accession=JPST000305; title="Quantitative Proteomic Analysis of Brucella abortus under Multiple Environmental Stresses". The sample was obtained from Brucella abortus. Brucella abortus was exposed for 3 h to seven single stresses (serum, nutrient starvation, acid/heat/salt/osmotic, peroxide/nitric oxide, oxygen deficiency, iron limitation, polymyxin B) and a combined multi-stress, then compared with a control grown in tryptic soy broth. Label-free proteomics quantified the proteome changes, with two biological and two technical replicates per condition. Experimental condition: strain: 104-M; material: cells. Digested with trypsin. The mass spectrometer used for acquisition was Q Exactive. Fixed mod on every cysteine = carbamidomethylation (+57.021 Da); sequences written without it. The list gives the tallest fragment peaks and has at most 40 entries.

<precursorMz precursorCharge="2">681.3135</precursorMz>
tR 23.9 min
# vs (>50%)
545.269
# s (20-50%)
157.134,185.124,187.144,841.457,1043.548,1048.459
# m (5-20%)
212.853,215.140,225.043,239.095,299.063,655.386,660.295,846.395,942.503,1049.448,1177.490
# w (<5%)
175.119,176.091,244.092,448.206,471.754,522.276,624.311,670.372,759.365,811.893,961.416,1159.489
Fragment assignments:
y1 +R 175.119
y5 545.269
y6 +D 660.295
y7 +V 759.365
y8 +S 846.395
y9 +D 961.416
y10 +S 1048.459
y11 +E 1177.490
y11-H2O 1159.489
a2 157.134
Peptide call: AIESDSVDPGSER (prob. 99%)
Modifications: none; Elemental formula: C54H88N16O25; Monoisotopic mass: 1360.6107 Da; Error: +1.3 ppm; Intensity explained: 49%; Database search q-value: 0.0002; Species: Brucella abortus; Residues whose order the peaks leave open: A1-I2, P9-E12